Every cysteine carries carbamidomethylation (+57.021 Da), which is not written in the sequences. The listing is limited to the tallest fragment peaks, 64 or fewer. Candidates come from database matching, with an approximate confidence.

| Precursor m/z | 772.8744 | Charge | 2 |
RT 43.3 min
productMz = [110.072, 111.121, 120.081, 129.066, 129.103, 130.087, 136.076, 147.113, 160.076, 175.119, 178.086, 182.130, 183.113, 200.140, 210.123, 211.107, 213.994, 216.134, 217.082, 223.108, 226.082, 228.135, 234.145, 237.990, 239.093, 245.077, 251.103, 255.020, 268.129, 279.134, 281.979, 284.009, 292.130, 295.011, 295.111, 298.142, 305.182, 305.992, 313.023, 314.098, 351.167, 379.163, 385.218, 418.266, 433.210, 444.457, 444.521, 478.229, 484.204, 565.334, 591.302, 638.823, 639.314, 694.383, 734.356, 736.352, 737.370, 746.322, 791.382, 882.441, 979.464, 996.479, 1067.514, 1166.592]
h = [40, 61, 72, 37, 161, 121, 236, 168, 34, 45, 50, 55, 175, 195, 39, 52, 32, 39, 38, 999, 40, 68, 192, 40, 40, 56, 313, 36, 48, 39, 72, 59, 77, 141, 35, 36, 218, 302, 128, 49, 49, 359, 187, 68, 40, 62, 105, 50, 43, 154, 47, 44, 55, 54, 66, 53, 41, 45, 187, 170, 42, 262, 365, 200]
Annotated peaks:
- 147.113: y1
- 234.145: y2
- 305.182: y3
- 418.266: y4
- 565.334: y5
- 694.383: y6
- 882.441: y8
- 996.479: y9
- 1067.514: y10
- 1166.592: y11
- 251.103: b2
- 379.163: b3
- 478.229: b4
- 129.103: y1-H2O
- 130.087: y1-NH3
- 216.134: y2-H2O
- 433.210: y8-NH3++
- 979.464: y9-NH3
- 638.823: y12-H2O++
- 639.314: y12-NH3++
- 223.108: a2
- 351.167: a3
- 200.140: internal QV-CO
- 228.135: internal QV
- 292.130: internal YQ
- 120.081: Imm-F
- 136.076: Imm-Y
Peptide candidates:
  SYQVANGMEFLASK (0.99)
PTMs: none
Formula: C68H105N17O22S
Error: +0.1 ppm
Explained intensity: 65%
Backbone bonds with an ion: 11 of 13
Protein: Platelet-derived growth factor receptor beta (PDGFRB, P09619)
Position in protein: 807-820
Taxon: Homo sapiens
Order taken from the database: S1-Y2, G7-M8

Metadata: In terms of species, the sample is from Homo sapiens. Fragmentation type: HCD.